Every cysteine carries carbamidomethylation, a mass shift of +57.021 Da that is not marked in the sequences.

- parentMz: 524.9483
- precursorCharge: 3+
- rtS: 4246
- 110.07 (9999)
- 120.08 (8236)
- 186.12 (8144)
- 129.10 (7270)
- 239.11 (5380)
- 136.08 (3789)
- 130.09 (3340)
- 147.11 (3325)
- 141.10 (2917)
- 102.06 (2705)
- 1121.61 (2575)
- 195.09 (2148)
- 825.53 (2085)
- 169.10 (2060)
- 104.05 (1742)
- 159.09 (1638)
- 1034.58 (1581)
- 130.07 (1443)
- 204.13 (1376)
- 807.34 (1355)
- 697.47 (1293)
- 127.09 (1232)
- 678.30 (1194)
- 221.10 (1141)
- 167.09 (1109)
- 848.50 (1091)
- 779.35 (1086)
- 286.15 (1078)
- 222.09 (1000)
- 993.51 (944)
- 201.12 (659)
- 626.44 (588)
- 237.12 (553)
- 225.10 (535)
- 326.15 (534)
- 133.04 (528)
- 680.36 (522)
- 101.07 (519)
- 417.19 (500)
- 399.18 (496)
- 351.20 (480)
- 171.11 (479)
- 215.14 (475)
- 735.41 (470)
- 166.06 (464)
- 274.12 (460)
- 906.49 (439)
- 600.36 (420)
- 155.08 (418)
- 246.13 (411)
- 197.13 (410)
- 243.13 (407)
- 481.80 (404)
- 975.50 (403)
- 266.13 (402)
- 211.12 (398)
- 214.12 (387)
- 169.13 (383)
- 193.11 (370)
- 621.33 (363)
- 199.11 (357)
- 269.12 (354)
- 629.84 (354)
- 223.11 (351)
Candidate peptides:
* NVTHSWIERVFGK (firm)
Molecular formula: C72H109N21O19
Precursor error: +1.4 ppm
Share of listed intensity explained: 66%
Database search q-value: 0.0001
Measured neutral mass: 1571.823 Da
Order not fixed by the main ion series: N1-V2, E8-V10
Explained peaks:
102.06  immonium E
110.07  immonium H
120.08  immonium F
129.10  y1-H2O
130.09  y1-NH3
147.11  y1
159.09  immonium W
186.12  a2
201.12  VT internal
204.13  y2
211.12  TH-CO internal
214.12  b2
215.14  IE-CO internal
221.10  TH-H2O internal
225.10  HS internal
239.11  TH internal
243.13  IE internal
246.13  SW-CO internal
274.12  SW internal
286.15  ER internal
326.15  THS internal
351.20  y3
621.33  y10-NH3++
629.84  y10++
680.36  y11++
735.41  y6
848.50  y7
1034.58  y8
1121.61  y9

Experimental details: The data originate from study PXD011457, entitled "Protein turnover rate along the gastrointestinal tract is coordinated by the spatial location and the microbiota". The material is from Mus musculus. Sample details: fraction: SAX fraction pH 3. Digestion: trypsin. Ion dissociation was performed by HCD.